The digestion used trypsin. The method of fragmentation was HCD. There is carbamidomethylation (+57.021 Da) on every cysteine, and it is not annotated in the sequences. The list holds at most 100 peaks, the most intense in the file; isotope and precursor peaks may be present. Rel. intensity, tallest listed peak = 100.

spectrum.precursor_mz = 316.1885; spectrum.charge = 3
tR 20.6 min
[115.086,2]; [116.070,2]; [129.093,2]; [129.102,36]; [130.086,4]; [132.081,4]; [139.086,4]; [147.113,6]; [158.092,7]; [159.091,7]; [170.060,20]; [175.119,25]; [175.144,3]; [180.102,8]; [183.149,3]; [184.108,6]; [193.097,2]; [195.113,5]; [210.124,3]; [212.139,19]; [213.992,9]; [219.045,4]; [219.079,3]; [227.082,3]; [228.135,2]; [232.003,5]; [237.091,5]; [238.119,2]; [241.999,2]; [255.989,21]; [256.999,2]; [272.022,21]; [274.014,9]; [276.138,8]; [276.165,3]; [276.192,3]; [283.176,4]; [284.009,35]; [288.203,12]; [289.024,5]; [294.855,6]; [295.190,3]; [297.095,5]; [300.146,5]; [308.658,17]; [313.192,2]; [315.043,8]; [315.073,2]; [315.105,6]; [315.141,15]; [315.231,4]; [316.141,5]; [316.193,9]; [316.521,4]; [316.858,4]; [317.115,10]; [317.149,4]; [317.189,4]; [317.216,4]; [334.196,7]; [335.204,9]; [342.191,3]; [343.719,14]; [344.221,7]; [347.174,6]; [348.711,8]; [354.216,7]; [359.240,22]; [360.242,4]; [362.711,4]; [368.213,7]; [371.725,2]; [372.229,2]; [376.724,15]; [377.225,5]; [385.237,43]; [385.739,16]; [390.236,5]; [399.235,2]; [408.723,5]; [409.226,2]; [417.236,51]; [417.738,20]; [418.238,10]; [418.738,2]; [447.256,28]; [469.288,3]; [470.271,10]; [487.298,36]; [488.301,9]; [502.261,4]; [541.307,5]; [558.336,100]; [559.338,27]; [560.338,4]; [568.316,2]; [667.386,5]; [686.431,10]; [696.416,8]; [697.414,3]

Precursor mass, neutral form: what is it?
Neutral mass: 945.544 Da; formula: (m/z − 1.00728) × 3.

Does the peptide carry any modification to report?
Yes, this peptide has oxidation on M2.

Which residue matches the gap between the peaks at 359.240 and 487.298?
The interval measures 128.058 and matches glutamine (Q), residue mass 128.059.

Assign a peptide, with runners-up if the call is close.
IM(+15.99)KAQALR
ID confidence: 99%

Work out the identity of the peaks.
| m/z | ion |
|---|---|
| 175.119 | y(1) |
| 288.203 | y(2) |
| 359.240 | y(3) |
| 487.298 | y(4) |
| 558.336 | y(5) |
| 686.431 | y(6) |
| 343.719 | y(6)^2+ |
| 417.236 | y(7)^2+ |
| 195.113 | b(3)^2+ |
| 158.092 | y(1)-NH3 |
| 469.288 | y(4)-H2O |
| 470.271 | y(4)-NH3 |
| 541.307 | y(5)-NH3 |
| 335.204 | y(6)-NH3^2+ |
| 385.237 | y(7)-CH4SO^2+ |
| 408.723 | y(7)-NH3^2+ |
| 294.855 | parent-CH4SO^3+ |
| 347.174 | internal M(+15.99)KA |
| 399.235 | internal KAQA |
| 295.190 | parent-CH4SO^3+ 13C |
| 344.221 | y(6)^2+ 13C |
| 360.242 | y(3) 13C |
| 385.739 | y(7)-CH4SO^2+ 13C |
| 409.226 | y(7)-NH3^2+ 13C |
| 417.738 | y(7)^2+ 13C |
| 418.238 | y(7)^2+ 13C2 |
| 418.738 | y(7)^2+ 13C3 |
| 488.301 | y(4) 13C |
| 559.338 | y(5) 13C |
| 560.338 | y(5) 13C2 |

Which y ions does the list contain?
y1, y2, y3, y4, y5, y6 and y7.

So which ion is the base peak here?
Ion: y(5). m/z: 558.336. Corresponds to the last 5 residues (AQALR), charge 1+.

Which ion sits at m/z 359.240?
Assignment for m/z 359.240: y(3), i.e. the last 3 residues (ALR), charge 1+.